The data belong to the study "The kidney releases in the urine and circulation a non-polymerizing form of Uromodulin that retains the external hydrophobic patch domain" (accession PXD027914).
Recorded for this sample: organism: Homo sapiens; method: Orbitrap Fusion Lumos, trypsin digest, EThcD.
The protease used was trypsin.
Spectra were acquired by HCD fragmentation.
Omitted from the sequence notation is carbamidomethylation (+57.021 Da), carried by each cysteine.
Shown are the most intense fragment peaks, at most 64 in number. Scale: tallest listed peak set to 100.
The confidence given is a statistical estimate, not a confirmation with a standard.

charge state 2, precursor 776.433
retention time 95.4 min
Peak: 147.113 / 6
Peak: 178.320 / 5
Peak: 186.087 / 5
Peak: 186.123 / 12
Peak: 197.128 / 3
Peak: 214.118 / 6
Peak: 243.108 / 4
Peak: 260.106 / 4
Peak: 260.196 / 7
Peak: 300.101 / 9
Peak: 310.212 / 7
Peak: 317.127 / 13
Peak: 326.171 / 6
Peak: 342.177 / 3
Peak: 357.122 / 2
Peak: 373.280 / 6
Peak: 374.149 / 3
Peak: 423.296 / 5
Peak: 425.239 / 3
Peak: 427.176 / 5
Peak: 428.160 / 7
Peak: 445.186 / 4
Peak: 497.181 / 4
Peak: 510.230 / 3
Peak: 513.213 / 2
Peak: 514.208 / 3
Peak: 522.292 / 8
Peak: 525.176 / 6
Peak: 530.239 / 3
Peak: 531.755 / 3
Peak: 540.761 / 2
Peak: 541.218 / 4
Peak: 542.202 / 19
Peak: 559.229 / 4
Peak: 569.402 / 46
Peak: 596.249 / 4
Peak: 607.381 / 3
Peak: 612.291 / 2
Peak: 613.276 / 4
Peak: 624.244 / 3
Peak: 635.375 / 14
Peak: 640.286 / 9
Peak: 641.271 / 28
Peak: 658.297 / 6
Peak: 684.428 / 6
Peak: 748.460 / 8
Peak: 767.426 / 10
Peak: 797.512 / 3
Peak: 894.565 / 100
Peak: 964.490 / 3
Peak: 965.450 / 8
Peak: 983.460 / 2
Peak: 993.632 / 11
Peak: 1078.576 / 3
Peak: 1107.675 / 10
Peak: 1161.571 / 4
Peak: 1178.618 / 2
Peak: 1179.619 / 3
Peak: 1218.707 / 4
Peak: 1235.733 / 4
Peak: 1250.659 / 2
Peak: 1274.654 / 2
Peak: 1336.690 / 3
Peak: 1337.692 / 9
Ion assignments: y1 = 147.113 | b2 = 186.087 | NV-CO internal = 186.123 | VP internal = 197.128 | NV internal = 214.118 | QN internal = 243.108 | MQ internal = 260.106 | y2 = 260.196 | b3-NH3 = 300.101 | VPI internal = 310.212 | b3 = 317.127 | PID internal = 326.171 | QNV internal = 342.177 | y3 = 373.280 | MQN internal = 374.149 | PVII internal = 423.296 | VPID internal = 425.239 | b4-H2O = 427.176 | b4-NH3 = 428.160 | b4 = 445.186 | PIDPV internal = 522.292 | b5-H2O = 541.218 | b5-NH3 = 542.202 | b5 = 559.229 | y5 = 569.402 | PIDPVI internal = 635.375 | b6-H2O = 640.286 | b6-NH3 = 641.271 | b6 = 658.297 | y6 = 684.428 | prec-H2O++ = 767.426 | y7 = 797.512 | y8 = 894.565 | b9-H2O = 965.450 | b9 = 983.460 | y9 = 993.632 | y10 = 1107.675 | b11-H2O = 1161.571 | y11-NH3 = 1218.707 | y11 = 1235.733 | b12-H2O = 1274.654
Leading candidate: QGMQNVPIDPVIIK
Confidence in the match: leaning
Other possibilities: QGMQNVPIDPVLIK - doubtful
Measured neutral mass: 1550.851 Da